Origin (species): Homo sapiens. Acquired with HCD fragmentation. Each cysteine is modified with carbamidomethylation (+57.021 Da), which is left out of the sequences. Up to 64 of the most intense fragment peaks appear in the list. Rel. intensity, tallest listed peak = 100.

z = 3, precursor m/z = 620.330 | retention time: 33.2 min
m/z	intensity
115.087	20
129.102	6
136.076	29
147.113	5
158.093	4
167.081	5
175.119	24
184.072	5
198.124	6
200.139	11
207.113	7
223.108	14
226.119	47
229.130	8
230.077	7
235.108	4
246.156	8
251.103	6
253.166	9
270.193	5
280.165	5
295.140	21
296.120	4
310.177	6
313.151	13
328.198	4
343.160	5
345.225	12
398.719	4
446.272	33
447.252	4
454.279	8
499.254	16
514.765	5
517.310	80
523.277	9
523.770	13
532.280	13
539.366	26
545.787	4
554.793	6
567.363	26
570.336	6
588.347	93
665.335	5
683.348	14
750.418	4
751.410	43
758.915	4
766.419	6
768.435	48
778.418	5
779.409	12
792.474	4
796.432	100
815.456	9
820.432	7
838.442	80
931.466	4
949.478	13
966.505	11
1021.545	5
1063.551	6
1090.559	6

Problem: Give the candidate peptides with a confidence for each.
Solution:
1) NDLRPSLPQSYAATVAR [almost certain]

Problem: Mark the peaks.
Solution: Y immonium (136.076), y1-NH3 (158.093), y1 (175.119), int PQ-CO (198.124), int YA-CO (207.113), int SY-CO (223.108), int PQ (226.119), y2-NH3 (229.130), b2 (230.077), int YA (235.108), y2 (246.156), int SY (251.103), int LR (270.193), int PQS-H2O (295.140), int PQS (313.151), y3-NH3 (328.198), b3 (343.160), y3 (345.225), b7^2+ (398.719), y4 (446.272), int LRPS (454.279), y5 (517.310), y10-H2O^2+ (523.277), y10-NH3^2+ (523.770), y10^2+ (532.280), b10-H2O^2+ (545.787), b10^2+ (554.793), y6-H2O (570.336), y6 (588.347), b6-H2O (665.335), b6 (683.348), y7 (751.410), y14^2+ (758.915), a7 (768.435), b7-H2O (778.418), b7-NH3 (779.409), b7 (796.432), y15^2+ (815.456), y8-H2O (820.432), y8 (838.442), y9-NH3 (949.478), y9 (966.505), b9 (1021.545), y10 (1063.551), b10-H2O (1090.559)

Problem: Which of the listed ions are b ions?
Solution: b2, b3, b6, b7, b9 and b10.